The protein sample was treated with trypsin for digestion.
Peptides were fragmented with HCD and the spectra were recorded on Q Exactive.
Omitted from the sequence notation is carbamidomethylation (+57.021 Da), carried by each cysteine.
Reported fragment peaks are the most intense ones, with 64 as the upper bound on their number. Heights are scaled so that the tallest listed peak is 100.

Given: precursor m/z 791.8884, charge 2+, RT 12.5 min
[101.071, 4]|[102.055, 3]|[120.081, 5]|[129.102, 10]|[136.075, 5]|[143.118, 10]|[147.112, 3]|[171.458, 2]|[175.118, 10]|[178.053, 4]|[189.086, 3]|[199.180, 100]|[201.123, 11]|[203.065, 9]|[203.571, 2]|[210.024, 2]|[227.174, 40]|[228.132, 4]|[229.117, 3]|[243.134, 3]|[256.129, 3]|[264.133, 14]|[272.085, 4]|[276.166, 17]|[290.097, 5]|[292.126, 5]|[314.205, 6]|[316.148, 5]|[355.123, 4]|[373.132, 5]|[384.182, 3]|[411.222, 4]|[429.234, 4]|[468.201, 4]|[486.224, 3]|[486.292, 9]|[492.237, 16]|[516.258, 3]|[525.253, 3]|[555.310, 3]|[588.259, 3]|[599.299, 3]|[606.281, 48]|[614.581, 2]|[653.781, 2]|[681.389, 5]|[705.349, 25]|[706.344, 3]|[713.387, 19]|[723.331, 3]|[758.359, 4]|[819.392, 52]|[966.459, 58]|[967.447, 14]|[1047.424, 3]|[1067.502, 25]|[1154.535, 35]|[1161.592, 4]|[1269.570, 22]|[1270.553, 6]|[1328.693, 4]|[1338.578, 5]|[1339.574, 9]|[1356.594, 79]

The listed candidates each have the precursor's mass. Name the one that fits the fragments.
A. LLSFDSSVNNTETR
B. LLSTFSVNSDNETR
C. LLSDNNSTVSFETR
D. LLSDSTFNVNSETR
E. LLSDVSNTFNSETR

LLSDSTFNVNSETR, candidate D.

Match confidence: 0.99
Interpreted peaks: 102.06 -> immonium E; 120.08 -> immonium F; 175.12 -> y1; 189.09 -> internal ST; 199.18 -> a2; 201.12 -> internal LS; 203.07 -> internal SD; 227.17 -> b2; 272.09 -> internal SDS-H2O; 276.17 -> y2; 290.10 -> internal SDS; 314.21 -> b3; 316.15 -> internal LSD; 411.22 -> b4-H2O; 429.23 -> b4; 492.24 -> y4; 516.26 -> b5; 525.25 -> y9-H2O(2+); 599.30 -> b6-H2O; 606.28 -> y5; 705.35 -> y6; 819.39 -> y7; 966.46 -> y8; 1067.50 -> y9; 1154.54 -> y10; 1269.57 -> y11; 1338.58 -> y12-H2O; 1339.57 -> y12-NH3; 1356.59 -> y12